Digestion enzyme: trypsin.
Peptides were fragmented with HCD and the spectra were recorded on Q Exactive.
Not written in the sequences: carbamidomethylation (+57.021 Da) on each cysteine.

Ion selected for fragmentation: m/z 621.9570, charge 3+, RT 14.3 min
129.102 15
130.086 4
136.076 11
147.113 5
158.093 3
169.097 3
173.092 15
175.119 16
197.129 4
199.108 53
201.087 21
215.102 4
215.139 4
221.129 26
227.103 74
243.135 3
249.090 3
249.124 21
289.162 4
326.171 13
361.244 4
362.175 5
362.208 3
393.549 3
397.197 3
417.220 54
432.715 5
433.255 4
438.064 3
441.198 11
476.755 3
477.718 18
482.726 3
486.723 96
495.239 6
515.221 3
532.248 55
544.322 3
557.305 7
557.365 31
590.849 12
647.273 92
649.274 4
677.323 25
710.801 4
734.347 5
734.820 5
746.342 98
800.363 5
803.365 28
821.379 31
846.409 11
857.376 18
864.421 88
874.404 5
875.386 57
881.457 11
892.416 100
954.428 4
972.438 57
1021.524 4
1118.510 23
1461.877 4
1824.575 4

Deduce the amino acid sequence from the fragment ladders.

Converting the precursor at m/z 621.9570 (3+) to neutral mass gives 1862.849 Da.

y ladder as read from the C-terminus, with water plus a proton (19.018) as the base:
y1 175.119: +156.101 = R
y2 289.162: +114.043 = N
y3 417.220: +128.058 = Q
y4 532.248: +115.028 = D
y5 647.273: +115.025 = D
y6 746.342: +99.069 = V
y7 875.386: +129.044 = E
y8 972.438: +97.052 = P
MH+ exceeds the last y ion by 891.42, corresponding to residues left unassigned

b series from the N-terminal end, starting value H+ (1.007):
b? 433.255: +432.248 = residues left unassigned
b? 677.323: +244.068 = a gap that could be D + E
b? 734.347: +57.024 = G
b? 821.379: +87.032 = S
b? 892.416: +71.037 = A
b? 1118.510: +226.094 = a gap that could be E + P

These steps get as far as [432.248 Da][244.068 Da]GSAPEVDDQNR, leaving the gaps open.

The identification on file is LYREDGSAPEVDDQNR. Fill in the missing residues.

432.248 = LYR (calculated 432.249)
244.068 = ED (calculated 244.070)
Total: 1862.839 Da calculated, 1862.849 Da from the precursor.

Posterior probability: 0.99
Fragment ions: 136.076 Y immonium | 158.093 y1-NH3 | 169.097 internal-AP | 175.119 y1 | 199.108 internal-PE-CO | 215.102 internal-VD | 227.103 internal-PE | 289.162 y2 | 326.171 internal-PEV | 417.220 y3 | 433.255 b3 | 441.198 internal-PEVD | 477.718 y8-H2O++ | 486.723 y8++ | 495.239 b9++ | 515.221 y4-NH3 | 532.248 y4 | 647.273 y5 | 677.323 b5 | 734.347 b6 | 746.342 y6 | 803.365 b7-H2O | 821.379 b7 | 857.376 y7-H2O | 864.421 a8 | 874.404 b8-H2O | 875.386 y7 | 892.416 b8 | 954.428 y8-H2O | 972.438 y8 | 1118.510 b10